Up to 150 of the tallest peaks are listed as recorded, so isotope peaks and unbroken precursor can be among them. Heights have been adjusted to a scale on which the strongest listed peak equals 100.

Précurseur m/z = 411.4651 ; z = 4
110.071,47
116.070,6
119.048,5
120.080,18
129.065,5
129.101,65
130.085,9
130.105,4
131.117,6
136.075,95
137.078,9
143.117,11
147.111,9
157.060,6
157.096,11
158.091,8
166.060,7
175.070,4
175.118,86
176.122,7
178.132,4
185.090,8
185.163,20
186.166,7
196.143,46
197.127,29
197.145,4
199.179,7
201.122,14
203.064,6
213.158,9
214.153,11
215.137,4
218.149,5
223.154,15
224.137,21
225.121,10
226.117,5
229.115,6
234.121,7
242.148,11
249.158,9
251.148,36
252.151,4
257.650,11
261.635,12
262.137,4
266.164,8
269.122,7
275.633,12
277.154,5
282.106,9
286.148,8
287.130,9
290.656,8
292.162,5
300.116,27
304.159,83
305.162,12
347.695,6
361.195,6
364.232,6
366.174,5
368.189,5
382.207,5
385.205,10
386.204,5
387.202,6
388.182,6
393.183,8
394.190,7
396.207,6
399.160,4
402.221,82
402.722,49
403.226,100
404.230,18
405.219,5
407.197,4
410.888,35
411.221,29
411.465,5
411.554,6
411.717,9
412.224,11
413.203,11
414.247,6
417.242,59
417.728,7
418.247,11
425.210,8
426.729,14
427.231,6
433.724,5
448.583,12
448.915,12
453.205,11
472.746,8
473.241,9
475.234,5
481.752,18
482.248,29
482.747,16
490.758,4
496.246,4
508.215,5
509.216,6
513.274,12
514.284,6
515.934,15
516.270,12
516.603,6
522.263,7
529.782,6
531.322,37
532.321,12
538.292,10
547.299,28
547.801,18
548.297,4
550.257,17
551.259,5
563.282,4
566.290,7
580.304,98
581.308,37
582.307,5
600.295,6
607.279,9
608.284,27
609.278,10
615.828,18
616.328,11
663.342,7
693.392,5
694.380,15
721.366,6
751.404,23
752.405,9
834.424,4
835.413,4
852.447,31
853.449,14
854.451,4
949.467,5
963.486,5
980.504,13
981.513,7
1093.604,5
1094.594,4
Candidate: PSDLHLQTGYKVER - 99%
Calculated mass: 1641.8475 Da
Precursor mass error: -9.8 ppm
Intensity explained: 55%
Backbone bonds with an ion: 13 of 13
Residues the ladder does not order: none
Peak assignments: 110.071 -> immonium H; 136.075 -> immonium Y; 137.078 -> immonium Y 13C; 157.096 -> a2; 158.091 -> y1-NH3; 175.070 -> SD-CO internal; 175.118 -> y1; 176.122 -> y1 13C; 185.090 -> b2; 201.122 -> DL-CO internal; 203.064 -> SD internal; 214.153 -> LQ-CO internal; 223.154 -> LH-CO internal; 229.115 -> DL internal; 242.148 -> LQ internal; 251.148 -> LH internal; 252.151 -> LH internal 13C; 257.650 -> y4-NH3^2; 266.164 -> y4^2; 275.633 -> b5^2; 282.106 -> b3-H2O; 286.148 -> y2-H2O; 287.130 -> y2-NH3; 292.162 -> YK internal; 300.116 -> b3; 304.159 -> y2; 305.162 -> y2 13C; 347.695 -> y5^2; 364.232 -> LHL internal; 366.174 -> DLH internal; 385.205 -> a4; 386.204 -> y3-NH3; 387.202 -> b7-H2O^2; 396.207 -> b7^2; 403.226 -> y3; 404.230 -> y3 13C; 411.465 -> prec^4; 411.717 -> prec^4 13C; 413.203 -> b4; 417.728 -> y7-H2O^2; 426.729 -> y7^2; 427.231 -> y7^2 13C; 448.583 -> y11^3; 448.915 -> y11^3 13C; 453.205 -> SDLH internal; 475.234 -> b9^2; 481.752 -> y8-H2O^2; 482.248 -> y8-NH3^2; 482.747 -> y8-NH3^2 13C; 490.758 -> y8^2; 515.934 -> y13^3; 516.270 -> y13^3 13C; 516.603 -> y13^3 13C2; 522.263 -> a5; 531.322 -> y4; 532.321 -> y4 13C; 538.292 -> y9-H2O^2; 547.299 -> y9^2; 547.801 -> y9^2 13C; 550.257 -> b5; 551.259 -> b5 13C; 615.828 -> y10^2; 616.328 -> y10^2 13C; 663.342 -> b6; 694.380 -> y5; 721.366 -> y12-NH3^2; 751.404 -> y6; 752.405 -> y6 13C; 852.447 -> y7; 853.449 -> y7 13C; 854.451 -> y7 13C2; 949.467 -> b9; 963.486 -> y8-NH3; 980.504 -> y8; 981.513 -> y8 13C

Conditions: In terms of species, the sample is from Homo sapiens. Peptides were generated by digestion with trypsin. Frag. method: HCD.